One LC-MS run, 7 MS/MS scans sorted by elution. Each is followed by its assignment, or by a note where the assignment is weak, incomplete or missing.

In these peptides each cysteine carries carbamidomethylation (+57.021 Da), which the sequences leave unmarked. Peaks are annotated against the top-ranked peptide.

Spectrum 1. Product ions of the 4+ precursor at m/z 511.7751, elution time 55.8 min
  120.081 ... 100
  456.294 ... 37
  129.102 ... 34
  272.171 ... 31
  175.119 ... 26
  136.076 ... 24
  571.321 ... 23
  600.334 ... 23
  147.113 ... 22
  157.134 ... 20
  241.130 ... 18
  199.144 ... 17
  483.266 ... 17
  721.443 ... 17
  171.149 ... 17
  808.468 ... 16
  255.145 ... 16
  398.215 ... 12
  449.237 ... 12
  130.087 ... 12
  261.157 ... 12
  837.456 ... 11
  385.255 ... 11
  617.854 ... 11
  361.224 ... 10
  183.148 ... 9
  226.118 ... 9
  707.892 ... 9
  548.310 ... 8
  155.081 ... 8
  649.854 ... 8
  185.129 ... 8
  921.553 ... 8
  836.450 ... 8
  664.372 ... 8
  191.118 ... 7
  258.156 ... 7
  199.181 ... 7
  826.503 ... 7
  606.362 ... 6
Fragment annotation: 175.119 [y1 +R], 272.171 [y2 +P], 385.255 [y3 +L], 456.294 [y4 +A], 571.321 [y5 +N[Deamidated]], 664.372 [y12^2], 707.892 [y13^2 +S], 258.156 [b2 +TR], 483.266 [b4 +PQ], 255.145 [y2-NH3], 241.130 [b2-NH3], 155.081 [internal-PG], 157.134 [internal-AL-CO], 185.129 [internal-AL], 226.118 [internal-PQ], 120.081 [imm. F]
Putative peptide: TRPQM[Oxidation]STVRPGVFN[Deamidated]ALPR
Match confidence: 0.98
Calculated monoisotopic mass: 2043.0684 Da
Mass error: +1.4 ppm
Bonds covered: 9 of 17
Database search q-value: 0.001
Order taken from the database: T1-R2, P3-Q4, T7-F13

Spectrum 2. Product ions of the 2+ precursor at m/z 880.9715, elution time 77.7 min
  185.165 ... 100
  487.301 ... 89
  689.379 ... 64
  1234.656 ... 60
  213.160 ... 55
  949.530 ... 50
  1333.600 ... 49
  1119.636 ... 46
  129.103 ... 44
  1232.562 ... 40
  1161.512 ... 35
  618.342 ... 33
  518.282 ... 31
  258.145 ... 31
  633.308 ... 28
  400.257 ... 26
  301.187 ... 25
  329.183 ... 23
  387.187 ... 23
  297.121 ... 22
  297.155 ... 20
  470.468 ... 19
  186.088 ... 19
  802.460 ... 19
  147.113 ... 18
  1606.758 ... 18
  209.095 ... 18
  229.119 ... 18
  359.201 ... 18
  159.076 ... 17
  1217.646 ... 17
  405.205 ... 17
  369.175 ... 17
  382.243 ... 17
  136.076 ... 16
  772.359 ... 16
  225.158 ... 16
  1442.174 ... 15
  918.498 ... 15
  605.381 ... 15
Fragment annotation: 147.113 [y1 +K], 487.301 [y4 +PSR], 618.342 [y5 +M], 689.379 [y6 +A], 802.460 [y7 +I], 949.530 [y8 +F], 1119.636 [y10 +GL], 1234.656 [y11 +N[Deamidated]], 213.160 [b2 +VI], 129.103 [y1-H2O], 1217.646 [y11-NH3], 185.165 [a2], 186.088 [internal-GQ]
Putative peptide: VIEGQN[Deamidated]GLFIAMPSRK
Match confidence: 0.90
Calculated monoisotopic mass: 1759.9291 Da
Mass error: -0.4 ppm
Bonds covered: 9 of 15
Order taken from the database: V1-I2, E3-Q5, G7-L8, P13-R15

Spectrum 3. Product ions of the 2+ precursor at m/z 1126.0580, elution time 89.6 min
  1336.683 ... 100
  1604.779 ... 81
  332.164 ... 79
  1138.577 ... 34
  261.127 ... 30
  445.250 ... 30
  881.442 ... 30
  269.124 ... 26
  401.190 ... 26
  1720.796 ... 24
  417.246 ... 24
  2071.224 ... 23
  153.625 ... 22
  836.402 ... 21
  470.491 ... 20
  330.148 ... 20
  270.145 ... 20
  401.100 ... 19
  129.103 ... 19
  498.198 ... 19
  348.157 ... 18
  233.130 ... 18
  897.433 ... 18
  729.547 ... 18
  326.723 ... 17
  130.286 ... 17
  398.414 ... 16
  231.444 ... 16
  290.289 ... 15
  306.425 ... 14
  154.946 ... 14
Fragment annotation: 417.246 [y3 +ELR], 881.442 [y7], 1138.577 [y10 +GTV], 1336.683 [y12 +PT], 1604.779 [y15 +PGN], 332.164 [b3 +ALM[Oxidation]], 445.250 [b4 +I], 261.127 [internal-LM[Oxidation]], 269.124 [internal-NPG], 330.148 [internal-M[Oxidation]IS-H2O], 348.157 [internal-M[Oxidation]IS]
Putative peptide: ALM[Oxidation]ISNPGNPTGTVYTAEELR picked at isotope +1
Match confidence: 0.90
Calculated monoisotopic mass: 2249.0998 Da
Bonds covered: 7 of 20
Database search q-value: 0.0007
Order taken from the database: A1-M3, S5-N6, P7-N9, P10-T11, G12-V14, Y15-E18, E19-R21

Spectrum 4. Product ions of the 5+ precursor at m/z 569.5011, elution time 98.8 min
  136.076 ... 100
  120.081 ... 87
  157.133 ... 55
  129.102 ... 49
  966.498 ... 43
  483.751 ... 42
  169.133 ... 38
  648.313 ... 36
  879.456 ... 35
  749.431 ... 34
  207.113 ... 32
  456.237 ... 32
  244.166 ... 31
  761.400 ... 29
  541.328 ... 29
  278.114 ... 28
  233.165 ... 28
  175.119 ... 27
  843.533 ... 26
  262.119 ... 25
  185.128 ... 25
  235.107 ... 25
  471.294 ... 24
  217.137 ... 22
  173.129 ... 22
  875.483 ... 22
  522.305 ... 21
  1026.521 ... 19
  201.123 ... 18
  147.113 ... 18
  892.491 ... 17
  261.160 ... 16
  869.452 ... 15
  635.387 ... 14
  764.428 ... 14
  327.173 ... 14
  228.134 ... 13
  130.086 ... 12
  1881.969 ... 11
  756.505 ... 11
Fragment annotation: 175.119 [y1 +R], 869.452 [y7], 966.498 [y8 +P], 483.751 [y8^2], 185.128 [b2 +AI], 157.133 [a2], 136.076 [imm. Y]
Putative peptide: AIQEAEAYKGPSLIVAYAPCINHGLR picked at isotope +2
Match confidence: 0.60
Next best: another sequence or form - 0.40

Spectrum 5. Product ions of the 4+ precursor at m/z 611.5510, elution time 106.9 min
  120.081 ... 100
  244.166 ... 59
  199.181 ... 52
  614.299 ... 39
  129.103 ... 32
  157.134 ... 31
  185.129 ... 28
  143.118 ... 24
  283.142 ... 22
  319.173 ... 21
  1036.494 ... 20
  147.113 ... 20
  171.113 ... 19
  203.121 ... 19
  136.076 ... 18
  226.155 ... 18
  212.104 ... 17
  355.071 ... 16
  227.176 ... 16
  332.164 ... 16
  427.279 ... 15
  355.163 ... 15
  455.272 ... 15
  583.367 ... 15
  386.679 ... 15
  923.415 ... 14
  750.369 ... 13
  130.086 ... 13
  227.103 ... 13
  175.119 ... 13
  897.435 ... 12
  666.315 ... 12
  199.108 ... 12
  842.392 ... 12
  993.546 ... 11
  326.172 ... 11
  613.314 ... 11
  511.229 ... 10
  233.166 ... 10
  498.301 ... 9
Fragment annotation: 147.113 [y1 +K], 244.166 [y2 +P], 613.314 [y5 +HTM], 750.369 [y6 +H], 897.435 [y7 +F], 666.315 [y11^2], 185.129 [b2 +AI], 332.164 [b3 +M[Oxidation]], 614.299 [b6 +PNA], 842.392 [b8 +PM], 129.103 [y1-H2O], 130.086 [y1-NH3], 226.155 [y2-H2O], 157.134 [a2], 143.118 [internal-VA-CO], 171.113 [internal-VA], 212.104 [internal-PN], 283.142 [internal-PNA], 120.081 [imm. F]
Putative peptide: AIM[Oxidation]PNAPMVAVFDTAFHHTMPK picked at isotope +1
Match confidence: 0.90
Calculated monoisotopic mass: 2441.1694 Da
Bonds covered: 10 of 21
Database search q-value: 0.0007
Order taken from the database: A1-I2, P4-A6, P7-M8, V9-V11, F12-A15, H18-M20

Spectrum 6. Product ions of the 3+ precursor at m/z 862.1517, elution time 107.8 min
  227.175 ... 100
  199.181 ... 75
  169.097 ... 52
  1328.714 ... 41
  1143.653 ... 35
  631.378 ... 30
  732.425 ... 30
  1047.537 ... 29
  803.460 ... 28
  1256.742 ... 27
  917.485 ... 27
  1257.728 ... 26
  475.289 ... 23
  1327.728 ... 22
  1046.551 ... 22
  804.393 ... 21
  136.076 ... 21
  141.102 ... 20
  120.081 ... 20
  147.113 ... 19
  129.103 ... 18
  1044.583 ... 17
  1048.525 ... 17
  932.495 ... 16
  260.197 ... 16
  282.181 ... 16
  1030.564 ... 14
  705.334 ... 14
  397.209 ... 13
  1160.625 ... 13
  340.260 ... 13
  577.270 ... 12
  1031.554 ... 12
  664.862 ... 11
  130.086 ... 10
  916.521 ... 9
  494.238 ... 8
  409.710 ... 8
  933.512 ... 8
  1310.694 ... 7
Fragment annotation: 147.113 [y1 +K], 260.197 [y2 +L], 475.289 [y4 +SQ], 631.378 [y6 +GV], 732.425 [y7 +T], 803.460 [y8 +A], 932.495 [y9 +E], 1047.537 [y10 +N[Deamidated]], 1160.625 [y11 +I], 1328.714 [y13 +PA], 664.862 [y13^2], 227.175 [b2 +LL], 340.260 [b3 +L], 916.521 [b8], 1044.583 [b9 +Q], 1143.653 [b10 +V], 1256.742 [b11 +I], 129.103 [y1-H2O], 130.086 [y1-NH3], 1310.694 [y13-H2O], 199.181 [a2], 141.102 [internal-PA-CO], 169.097 [internal-PA], 282.181 [internal-IPA], 397.209 [internal-PAIN[Deamidated]], 494.238 [internal-VHEQ], 577.270 [internal-PNVHE], 705.334 [internal-PNVHEQ]
Putative peptide: LLLPNVHEQVIPAIN[Deamidated]EATGVSQLK
Match confidence: 0.95
Calculated monoisotopic mass: 2583.4272 Da
Mass error: +2.3 ppm
Bonds covered: 15 of 23
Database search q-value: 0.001
Order taken from the database: P4-E8, P12-A13, G19-V20, S21-Q22

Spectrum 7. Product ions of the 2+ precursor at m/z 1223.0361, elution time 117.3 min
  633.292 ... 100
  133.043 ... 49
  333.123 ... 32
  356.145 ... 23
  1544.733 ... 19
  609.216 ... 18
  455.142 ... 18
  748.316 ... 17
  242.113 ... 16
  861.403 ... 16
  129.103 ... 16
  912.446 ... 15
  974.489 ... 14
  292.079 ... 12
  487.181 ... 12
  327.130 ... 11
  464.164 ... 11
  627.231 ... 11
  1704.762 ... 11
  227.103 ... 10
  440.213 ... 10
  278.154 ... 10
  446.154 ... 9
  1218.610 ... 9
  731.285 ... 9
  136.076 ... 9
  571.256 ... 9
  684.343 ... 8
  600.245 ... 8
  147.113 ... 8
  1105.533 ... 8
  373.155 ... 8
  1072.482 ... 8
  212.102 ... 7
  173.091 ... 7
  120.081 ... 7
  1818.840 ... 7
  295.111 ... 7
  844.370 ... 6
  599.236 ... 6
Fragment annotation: 147.113 [y1 +K], 278.154 [y2 +M], 633.292 [y5 +PQ[Deamidated]E], 748.316 [y6 +D], 861.403 [y7 +L], 974.489 [y8 +I], 1105.533 [y9 +M], 1218.610 [y10 +L], 1544.733 [y13 +PND], 1704.762 [y14 +C], 173.091 [b2 +TA], 333.123 [b3 +C], 464.164 [b4 +M], 627.231 [b5 +Y], 129.103 [y1-H2O], 731.285 [y6-NH3], 844.370 [y7-NH3], 446.154 [b4-H2O], 609.216 [b5-H2O], 599.236 [a5], 212.102 [internal-PN], 227.103 [internal-PQ[Deamidated]], 292.079 [internal-CM], 295.111 [internal-MY], 327.130 [internal-PND], 356.145 [internal-PQ[Deamidated]E], 440.213 [internal-PNDL], 455.142 [internal-CMY], 571.256 [internal-PNDLM], 684.343 [internal-PNDLMI], 133.043 [imm. C(cam)], 136.076 [imm. Y]
Putative peptide: TACMYICPNDLMILDPQ[Deamidated]EMK picked at isotope +1
Match confidence: 0.80
Next best: another sequence or form - 0.20

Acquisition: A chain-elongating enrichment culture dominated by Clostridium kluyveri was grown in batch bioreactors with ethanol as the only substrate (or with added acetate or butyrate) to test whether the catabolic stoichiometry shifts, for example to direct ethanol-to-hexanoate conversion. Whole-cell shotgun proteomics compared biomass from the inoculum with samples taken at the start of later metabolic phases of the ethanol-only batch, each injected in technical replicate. Experimental condition: organism: Clostridium kluyveri-dominated enrichment culture; material: cell pellet; medium: mineral medium. Proteolytic enzyme: trypsin. Which instrument and fragmentation? Q Exactive and HCD.